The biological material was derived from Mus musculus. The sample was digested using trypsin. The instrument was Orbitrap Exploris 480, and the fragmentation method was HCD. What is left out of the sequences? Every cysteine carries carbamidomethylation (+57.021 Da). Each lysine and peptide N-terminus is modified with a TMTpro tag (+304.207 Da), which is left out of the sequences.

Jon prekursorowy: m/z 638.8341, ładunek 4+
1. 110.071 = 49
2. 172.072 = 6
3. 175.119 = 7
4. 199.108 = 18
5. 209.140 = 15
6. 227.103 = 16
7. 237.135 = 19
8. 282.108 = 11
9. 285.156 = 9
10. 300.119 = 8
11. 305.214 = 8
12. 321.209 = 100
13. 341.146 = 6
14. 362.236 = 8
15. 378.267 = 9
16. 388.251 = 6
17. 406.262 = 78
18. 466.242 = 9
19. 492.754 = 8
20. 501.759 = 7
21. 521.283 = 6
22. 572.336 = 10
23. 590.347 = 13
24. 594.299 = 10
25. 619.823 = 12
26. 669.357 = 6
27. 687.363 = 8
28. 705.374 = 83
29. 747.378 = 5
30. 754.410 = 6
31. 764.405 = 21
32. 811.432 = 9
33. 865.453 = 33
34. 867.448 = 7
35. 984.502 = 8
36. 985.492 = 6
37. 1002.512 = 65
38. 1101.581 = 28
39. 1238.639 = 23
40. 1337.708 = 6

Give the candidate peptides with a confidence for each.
{"TPSDPENGLVHVHTGIQFGSR": "99%"}

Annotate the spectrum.
175.119 [y1], 466.242 [y4], 594.299 [y5], 764.405 [y7], 865.453 [y8], 1002.512 [y9], 501.759 [y9 2+], 1101.581 [y10], 1238.639 [y11], 619.823 [y11 2+], 1337.708 [y12], 669.357 [y12 2+], 754.410 [y14 2+], 811.432 [y15 2+], 406.262 [b1], 590.347 [b3], 705.374 [b4], 747.378 [y7-NH3], 984.502 [y9-H2O], 985.492 [y9-NH3], 492.754 [y9-H2O 2+], 572.336 [b3-H2O], 687.363 [b4-H2O], 378.267 [a1], 172.072 [int NG], 199.108 [int PE-CO], 209.140 [int VH-CO], 227.103 [int PE], 237.135 [int VH], 282.108 [int PSD-H2O], 285.156 [int NGL], 300.119 [int PSD], 341.146 [int PEN], 110.071 [immonium H], 305.214 [whole tag]

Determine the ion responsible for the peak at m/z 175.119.
The peak at m/z 175.119 belongs to y1, i.e. the last residue (R), charge 1+.

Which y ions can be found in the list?
y1, y4, y5, y7, y8, y9, y10, y11, y12, y14 and y15.